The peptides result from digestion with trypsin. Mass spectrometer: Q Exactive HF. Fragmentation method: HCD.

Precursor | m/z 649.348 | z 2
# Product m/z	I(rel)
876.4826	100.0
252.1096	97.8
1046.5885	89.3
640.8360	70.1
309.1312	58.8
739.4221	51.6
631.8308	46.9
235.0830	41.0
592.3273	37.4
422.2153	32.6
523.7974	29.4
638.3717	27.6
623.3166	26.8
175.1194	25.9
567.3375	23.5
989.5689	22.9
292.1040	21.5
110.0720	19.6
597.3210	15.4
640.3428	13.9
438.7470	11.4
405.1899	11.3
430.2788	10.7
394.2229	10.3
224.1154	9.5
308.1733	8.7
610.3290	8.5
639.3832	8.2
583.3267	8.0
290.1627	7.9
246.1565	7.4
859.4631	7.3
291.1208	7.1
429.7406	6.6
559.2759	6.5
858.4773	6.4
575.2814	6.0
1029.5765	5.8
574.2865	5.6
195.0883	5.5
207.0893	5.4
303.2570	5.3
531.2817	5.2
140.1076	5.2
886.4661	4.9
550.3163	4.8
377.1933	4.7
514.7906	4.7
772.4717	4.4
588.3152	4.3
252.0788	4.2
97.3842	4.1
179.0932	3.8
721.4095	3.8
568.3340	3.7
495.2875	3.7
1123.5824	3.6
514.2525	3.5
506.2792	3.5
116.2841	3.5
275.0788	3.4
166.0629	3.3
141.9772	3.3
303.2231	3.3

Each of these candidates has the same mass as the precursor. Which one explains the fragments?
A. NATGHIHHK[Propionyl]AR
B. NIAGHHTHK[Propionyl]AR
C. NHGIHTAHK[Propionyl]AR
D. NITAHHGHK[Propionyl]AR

Candidate C, NHGIHTAHK[Propionyl]AR. b and y ions matched: 7 for A, 6 for B, 18 for C and 6 for D.

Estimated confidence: 90%
Ions assigned:
mz,ion
110.07,immonium H
175.12,y1
195.09,internal HG
224.12,a2
235.08,b2-NH3
246.16,y2
252.11,b2
291.12,b3-H2O
292.10,b3-NH3
308.17,internal HGI
309.13,b3
394.22,a4
405.19,b4-NH3
422.22,b4
429.74,y7-H2O++
430.28,y3
438.75,y7++
495.29,y8++
514.79,y9-H2O++
523.80,y9++
531.28,a5
550.32,y4-NH3
559.28,b5
567.34,y4
583.33,y10-H2O++
592.33,y10++
638.37,y5
640.34,precursor-H2O++
640.84,precursor-NH3++
721.41,y6-H2O
739.42,y6
858.48,y7-H2O
859.46,y7-NH3
876.48,y7
989.57,y8
1046.59,y9
1123.58,b10